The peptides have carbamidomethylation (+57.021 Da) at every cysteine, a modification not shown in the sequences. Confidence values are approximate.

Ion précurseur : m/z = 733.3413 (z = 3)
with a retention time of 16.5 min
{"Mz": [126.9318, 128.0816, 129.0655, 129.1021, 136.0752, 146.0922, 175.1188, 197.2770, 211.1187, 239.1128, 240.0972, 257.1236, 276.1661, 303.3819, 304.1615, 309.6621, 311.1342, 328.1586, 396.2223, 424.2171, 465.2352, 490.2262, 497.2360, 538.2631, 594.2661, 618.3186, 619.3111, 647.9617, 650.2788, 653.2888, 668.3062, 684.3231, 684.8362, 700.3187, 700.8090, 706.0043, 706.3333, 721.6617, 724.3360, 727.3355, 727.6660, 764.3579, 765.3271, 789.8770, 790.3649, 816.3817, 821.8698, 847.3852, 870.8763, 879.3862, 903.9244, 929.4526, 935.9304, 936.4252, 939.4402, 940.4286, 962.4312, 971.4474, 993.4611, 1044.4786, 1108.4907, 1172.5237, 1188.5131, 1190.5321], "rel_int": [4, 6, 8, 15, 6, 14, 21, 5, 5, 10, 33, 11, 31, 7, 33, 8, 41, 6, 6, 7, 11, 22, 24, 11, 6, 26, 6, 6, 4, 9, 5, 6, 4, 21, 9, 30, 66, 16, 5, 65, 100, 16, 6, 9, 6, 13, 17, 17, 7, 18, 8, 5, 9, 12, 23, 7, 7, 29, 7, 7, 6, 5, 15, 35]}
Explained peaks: 175.1188 y1 +R | 304.1615 y2 +E | 490.2262 y4 +GE | 618.3186 y5 +K | 309.6621 y5²⁺ | 993.4611 y8 +LM(ox)D | 497.2360 y8²⁺ | 1108.4907 y9 +D | 700.3187 y11²⁺ +YQ | 764.3579 y12²⁺ +K | 821.8698 y13²⁺ +D | 879.3862 y14²⁺ +D | 935.9304 y15²⁺ +L | 971.4474 y16²⁺ +A | 647.9617 y16³⁺ | 257.1236 b2 +QQ | 328.1586 b3 +A | 816.3817 y7-CH4SO | 465.2352 y8-CH4SO²⁺ | 668.3062 y11-CH4SO²⁺ | 789.8770 y13-CH4SO²⁺ | 847.3852 y14-CH4SO²⁺ | 870.8763 y14-NH3²⁺ | 903.9244 y15-CH4SO²⁺ | 939.4402 y16-CH4SO²⁺ | 962.4312 y16-H2O²⁺ | 239.1128 b2-H2O | 240.0972 b2-NH3 | 311.1342 b3-NH3 | 424.2171 b4-NH3 | 538.2631 b5-H2O | 653.2888 b6-H2O | 1188.5131 b10-NH3 | 594.2661 b10-H2O²⁺ | 724.3360 b12-H2O²⁺ | 727.3355 parent-H2O³⁺ | 727.6660 parent-NH3³⁺ | 136.0752 imm(Y) | 936.4252 y15²⁺ isotope
Peptide candidates:
1. QQALDDKYQDLM(ox)DKGEER (very strong, 99%)
Mods: oxidation on M12
Bond coverage: 12 of 17
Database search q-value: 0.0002
From protein: Spectrin alpha chain, non-erythrocytic 1 (Sptan1, A0A2B4S4N9)
Protein's organism: Stylophora pistillata
Measured neutral mass: 2197.002 Da
Order taken from the database: Y8-Q9, L11-D13, G15-E16

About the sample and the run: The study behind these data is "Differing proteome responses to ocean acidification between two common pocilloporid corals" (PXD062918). The sample derives from Stylophora pistillata. Sample details: material: whole body tissue; treatment: seawater pCO2 ~940 ppm; time: 62 days; medium: seawater at 28 C; method: Q Exactive HF, label-free. Digestion protease: trypsin. Fragmentation: HCD.